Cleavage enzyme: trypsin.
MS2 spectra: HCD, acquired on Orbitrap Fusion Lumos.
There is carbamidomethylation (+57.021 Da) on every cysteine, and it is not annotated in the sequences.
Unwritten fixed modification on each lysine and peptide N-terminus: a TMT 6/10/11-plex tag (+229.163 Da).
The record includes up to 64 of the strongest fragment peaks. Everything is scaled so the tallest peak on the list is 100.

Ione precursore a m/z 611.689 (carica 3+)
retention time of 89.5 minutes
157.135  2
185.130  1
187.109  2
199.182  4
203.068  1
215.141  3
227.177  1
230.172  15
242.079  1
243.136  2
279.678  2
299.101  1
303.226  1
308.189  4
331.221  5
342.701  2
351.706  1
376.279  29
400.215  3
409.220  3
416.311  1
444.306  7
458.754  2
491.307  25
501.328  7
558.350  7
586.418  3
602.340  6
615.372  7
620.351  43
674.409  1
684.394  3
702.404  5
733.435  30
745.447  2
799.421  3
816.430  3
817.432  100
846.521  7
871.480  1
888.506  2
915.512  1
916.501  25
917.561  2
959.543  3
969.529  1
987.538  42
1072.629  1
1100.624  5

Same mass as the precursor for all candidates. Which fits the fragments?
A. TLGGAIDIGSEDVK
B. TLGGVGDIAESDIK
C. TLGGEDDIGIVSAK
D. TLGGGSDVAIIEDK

Final answer: D, TLGGGSDVAIIEDK.

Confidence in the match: secure
Fragment annotation: 376.279 [y1] | 491.307 [y2] | 620.351 [y3] | 733.435 [y4] | 846.521 [y5] | 917.561 [y6] | 331.221 [b1] | 444.306 [b2] | 501.328 [b3] | 558.350 [b4] | 615.372 [b5] | 702.404 [b6] | 817.432 [b7] | 916.501 [b8] | 987.538 [b9] | 1100.624 [b10] | 602.340 [y3-18] | 684.394 [b6-18] | 799.421 [b7-18] | 969.529 [b9-18] | 303.226 [a1] | 416.311 [a2] | 674.409 [a6] | 888.506 [a8] | 959.543 [a9] | 1072.629 [a10] | 157.135 [int AI-28] | 185.130 [int AI] | 199.182 [int II-28] | 203.068 [int SD] | 215.141 [int IE-28] | 227.177 [int II] | 243.136 [int IE] | 230.172 [tag ion]